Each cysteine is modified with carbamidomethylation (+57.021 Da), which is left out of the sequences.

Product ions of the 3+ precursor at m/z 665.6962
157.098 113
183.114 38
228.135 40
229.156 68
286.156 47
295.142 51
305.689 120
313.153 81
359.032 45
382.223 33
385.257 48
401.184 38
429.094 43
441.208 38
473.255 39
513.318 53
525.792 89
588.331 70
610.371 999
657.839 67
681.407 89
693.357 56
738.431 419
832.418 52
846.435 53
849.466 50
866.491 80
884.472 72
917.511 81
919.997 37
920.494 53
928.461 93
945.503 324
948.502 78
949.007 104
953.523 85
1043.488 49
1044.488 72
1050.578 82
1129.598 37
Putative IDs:
#1 VGAGFRPM(ox)LPSQGAPQRPL, 99%
Mods: oxidation on M8
Molecular formula: C88H143N27O24S
Theoretical neutral mass: 1994.0520 Da
Precursor mass error: +7.4 ppm
Bond coverage: 14 of 18
Neutral mass: 1994.067 Da
Stretches of unproven order: G4-R6, P7-M8, P18-L19
Explained peaks: 229.156 = y2 | 385.257 = y3 | 513.318 = y4 | 610.371 = y5 | 305.689 = y5²⁺ | 681.407 = y6 | 738.431 = y7 | 866.491 = y8 | 953.523 = y9 | 1050.578 = y10 | 525.792 = y10²⁺ | 884.472 = y16²⁺ | 919.997 = y17²⁺ | 948.502 = y18²⁺ | 157.098 = b2 | 228.135 = b3 | 588.331 = b6 | 832.418 = b8 | 945.503 = b9 | 473.255 = b9²⁺ | 1129.598 = b11 | 657.839 = b13²⁺ | 693.357 = b14²⁺ | 849.466 = y8-NH3 | 286.156 = b6-NH3²⁺ | 917.511 = a9 | 295.142 = int PSQ-H2O | 313.153 = int PSQ | 382.223 = int PQR | 920.494 = y17²⁺ M+1 | 949.007 = y18²⁺ M+1

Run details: The sample was prepared from Homo sapiens. Fragmentation by HCD.